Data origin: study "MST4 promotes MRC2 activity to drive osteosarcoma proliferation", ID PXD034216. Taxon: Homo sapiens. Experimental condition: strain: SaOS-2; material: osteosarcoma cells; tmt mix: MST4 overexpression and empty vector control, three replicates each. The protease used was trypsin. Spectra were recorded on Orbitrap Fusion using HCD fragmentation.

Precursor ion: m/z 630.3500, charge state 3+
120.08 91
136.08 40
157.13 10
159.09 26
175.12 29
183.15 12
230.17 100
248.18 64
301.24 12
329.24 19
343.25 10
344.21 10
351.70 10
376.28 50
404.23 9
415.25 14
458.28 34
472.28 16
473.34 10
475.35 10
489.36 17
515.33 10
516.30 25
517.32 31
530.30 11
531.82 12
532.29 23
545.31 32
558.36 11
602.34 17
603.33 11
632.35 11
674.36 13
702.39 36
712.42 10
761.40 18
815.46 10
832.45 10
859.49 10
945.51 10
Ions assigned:
* 175.12 = y1
* 230.17 = whole tag
* 404.23 = b2
* 472.28 = y4
* 532.29 = b3
* 603.33 = y5
* 674.36 = y6
* 702.39 = b5
* 761.40 = y7
* 945.51 = y9
Putative peptide: (tmt)-SSQVAIEALSAMPTVR (0.99)
Mods: a TMT 6/10/11-plex tag on the N-terminus
Error: -0.5 ppm
Explained intensity: 29%
Bond coverage: 9 of 15
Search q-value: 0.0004
Precursor neutral mass: 1888.028 Da
Order not shown by the fragments: S1-S2, V4-A5, I6-E7, A8-L9, P13-V15